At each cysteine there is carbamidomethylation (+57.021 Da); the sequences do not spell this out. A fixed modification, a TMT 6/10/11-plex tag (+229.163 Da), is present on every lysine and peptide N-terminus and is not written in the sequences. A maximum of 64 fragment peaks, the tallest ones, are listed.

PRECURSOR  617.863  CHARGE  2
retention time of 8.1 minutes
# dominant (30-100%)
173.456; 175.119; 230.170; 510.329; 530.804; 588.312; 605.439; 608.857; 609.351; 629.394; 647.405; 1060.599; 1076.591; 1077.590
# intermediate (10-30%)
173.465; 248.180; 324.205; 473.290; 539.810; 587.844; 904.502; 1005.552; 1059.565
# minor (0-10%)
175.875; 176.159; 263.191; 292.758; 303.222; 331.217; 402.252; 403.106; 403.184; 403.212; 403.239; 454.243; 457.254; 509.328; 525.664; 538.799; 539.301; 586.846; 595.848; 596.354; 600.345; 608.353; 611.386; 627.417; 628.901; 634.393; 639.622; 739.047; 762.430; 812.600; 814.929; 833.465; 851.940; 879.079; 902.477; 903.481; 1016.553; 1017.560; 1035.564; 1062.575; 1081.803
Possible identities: {"TAADKDR": "98%"}
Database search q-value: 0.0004; Source protein: Eukaryotic translation initiation factor 4 gamma 1 (EIF4G1, Q04637); Protein positions: 741-747; Neutral mass: 1233.711 Da; Order taken from the database: K5-D6
Fragment annotation:
y1: 175.12
tag ion: 230.17
a1: 303.22
b1: 331.22
b2: 402.25
b3: 473.29
b6++: 530.80
b4: 588.31
prec-H2O++: 608.86
prec-NH3++: 609.35
y3-H2O: 629.39
y3: 647.41
y4: 762.43
y5: 833.47
y6: 904.50
b6: 1060.60

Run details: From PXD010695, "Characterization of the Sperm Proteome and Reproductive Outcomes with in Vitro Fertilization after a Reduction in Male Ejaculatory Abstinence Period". The sample was taken from Homo sapiens. Sample conditions: material: sperm from semen; clinical group: normal. Peptides were produced with trypsin as the protease. Fragment spectra were generated by HCD and measured on Orbitrap Fusion.